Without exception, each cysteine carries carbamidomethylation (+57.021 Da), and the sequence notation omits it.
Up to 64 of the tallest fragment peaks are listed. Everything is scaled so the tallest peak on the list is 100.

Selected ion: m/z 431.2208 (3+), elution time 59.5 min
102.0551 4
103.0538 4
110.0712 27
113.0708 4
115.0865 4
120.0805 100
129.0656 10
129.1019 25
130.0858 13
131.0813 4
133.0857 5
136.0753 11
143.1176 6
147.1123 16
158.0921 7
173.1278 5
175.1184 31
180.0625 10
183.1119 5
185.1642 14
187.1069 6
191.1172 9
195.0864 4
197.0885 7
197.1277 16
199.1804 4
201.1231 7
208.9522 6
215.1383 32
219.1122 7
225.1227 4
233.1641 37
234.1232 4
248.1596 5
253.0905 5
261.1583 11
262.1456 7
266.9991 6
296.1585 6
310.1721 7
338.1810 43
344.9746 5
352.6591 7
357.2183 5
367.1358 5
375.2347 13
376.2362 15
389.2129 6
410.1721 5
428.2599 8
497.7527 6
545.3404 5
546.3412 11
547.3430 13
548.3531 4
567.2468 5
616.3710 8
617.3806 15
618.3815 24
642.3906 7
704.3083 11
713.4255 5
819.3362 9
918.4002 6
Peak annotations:
- y1, 175.1184
- y2, 338.1810
- y4, 567.2468
- y5, 704.3083
- y5(2+), 352.6591
- y6, 819.3362
- y6(2+), 410.1721
- y7, 918.4002
- b2, 261.1583
- y1-NH3, 158.0921
- a2, 233.1641
- int DH, 253.0905
- int DHN, 367.1358
- immonium H, 110.0712
- immonium F, 120.0805
- immonium Y, 136.0753
ID: IFIVDHNDYR
Estimated confidence: confident
Molecular formula: C59H86N16O17
Theoretical neutral mass: 1290.6357 Da
Error: +3.8 ppm
Matched intensity: 43%
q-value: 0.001
Stretches of unproven order: I1-F2, N7-D8

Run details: The protease here was trypsin. Precursors were fragmented using HCD; instrument: Q Exactive.